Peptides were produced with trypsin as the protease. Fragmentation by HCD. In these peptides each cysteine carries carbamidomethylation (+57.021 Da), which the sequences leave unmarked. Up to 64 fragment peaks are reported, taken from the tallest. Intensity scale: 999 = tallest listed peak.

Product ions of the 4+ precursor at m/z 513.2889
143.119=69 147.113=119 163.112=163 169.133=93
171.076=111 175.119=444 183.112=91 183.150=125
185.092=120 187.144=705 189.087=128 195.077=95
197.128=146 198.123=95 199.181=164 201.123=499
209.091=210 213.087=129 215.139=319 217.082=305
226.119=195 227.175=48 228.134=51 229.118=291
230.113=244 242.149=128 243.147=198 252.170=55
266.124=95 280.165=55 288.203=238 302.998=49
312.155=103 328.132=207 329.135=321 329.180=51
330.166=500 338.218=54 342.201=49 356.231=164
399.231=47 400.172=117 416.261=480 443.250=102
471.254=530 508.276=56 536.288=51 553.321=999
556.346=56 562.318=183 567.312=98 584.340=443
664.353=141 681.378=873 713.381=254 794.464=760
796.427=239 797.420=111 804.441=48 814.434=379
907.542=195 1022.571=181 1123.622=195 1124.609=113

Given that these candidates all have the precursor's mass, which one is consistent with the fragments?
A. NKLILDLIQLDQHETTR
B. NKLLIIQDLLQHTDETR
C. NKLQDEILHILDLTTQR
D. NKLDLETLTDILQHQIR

NKLDLETLTDILQHQIR, labeled D.

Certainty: very strong, 99%
Fragment annotation: y1 175.119, internal TL-CO 187.144, internal TD-CO 189.087, internal TL-H2O 197.128, internal IL-CO 199.181, internal LD-CO 201.123, internal TL 215.139, internal TD 217.082, b2-NH3 226.119, internal IL 227.175, internal LD 229.118, internal LQ 242.149, b2 243.147, internal QH 266.124, y2 288.203, internal LTD-H2O 312.155, internal LTD 330.166, b3-H2O 338.218, internal LDL 342.201, b3 356.231, y3-NH3 399.231, y3 416.261, internal LTDI 443.250, b4 471.254, y4-NH3 536.288, y4 553.321, a5 556.346, y9++ 562.318, b5-NH3 567.312, b5 584.340, y5-NH3 664.353, y5 681.378, b6 713.381, y6 794.464, b7-H2O 796.427, b7 814.434, y7 907.542, y8 1022.571, y9 1123.622